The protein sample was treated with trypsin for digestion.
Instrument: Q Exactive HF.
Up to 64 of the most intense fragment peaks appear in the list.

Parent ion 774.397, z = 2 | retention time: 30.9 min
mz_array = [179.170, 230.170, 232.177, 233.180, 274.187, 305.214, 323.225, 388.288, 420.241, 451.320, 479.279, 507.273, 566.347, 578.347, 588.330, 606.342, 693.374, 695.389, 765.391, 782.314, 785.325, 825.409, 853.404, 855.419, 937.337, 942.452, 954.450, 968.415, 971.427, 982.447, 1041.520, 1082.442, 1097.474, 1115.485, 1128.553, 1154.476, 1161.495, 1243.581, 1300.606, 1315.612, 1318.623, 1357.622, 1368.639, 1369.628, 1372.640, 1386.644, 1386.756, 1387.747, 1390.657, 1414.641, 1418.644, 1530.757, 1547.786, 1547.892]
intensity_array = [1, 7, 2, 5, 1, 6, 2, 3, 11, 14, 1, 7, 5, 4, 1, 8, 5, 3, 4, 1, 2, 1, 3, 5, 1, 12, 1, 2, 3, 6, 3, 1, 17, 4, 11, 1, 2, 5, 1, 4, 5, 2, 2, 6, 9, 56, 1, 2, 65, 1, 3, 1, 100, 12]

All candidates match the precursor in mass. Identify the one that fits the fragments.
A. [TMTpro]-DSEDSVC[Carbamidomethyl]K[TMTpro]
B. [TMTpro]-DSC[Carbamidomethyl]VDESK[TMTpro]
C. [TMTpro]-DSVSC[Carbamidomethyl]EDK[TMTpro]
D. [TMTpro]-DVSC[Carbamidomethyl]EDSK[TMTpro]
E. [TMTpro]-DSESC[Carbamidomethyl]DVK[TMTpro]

C. Matched b and y ions by option: 6 for A, 6 for B, 14 for C, 6 for D and 6 for E.

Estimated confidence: 99%
Assigned peaks: 305.214 cleaved tag, 420.241 b1, 451.320 y1, 479.279 a2, 507.273 b2, 566.347 y2, 578.347 a3, 588.330 b3-H2O, 606.342 b3, 693.374 b4, 695.389 y3, 765.391 parent-H2O^2, 825.409 a5, 853.404 b5, 855.419 y4, 942.452 y5, 954.450 a6, 982.447 b6, 1041.520 y6, 1097.474 b7, 1128.553 y7, 1547.786 parent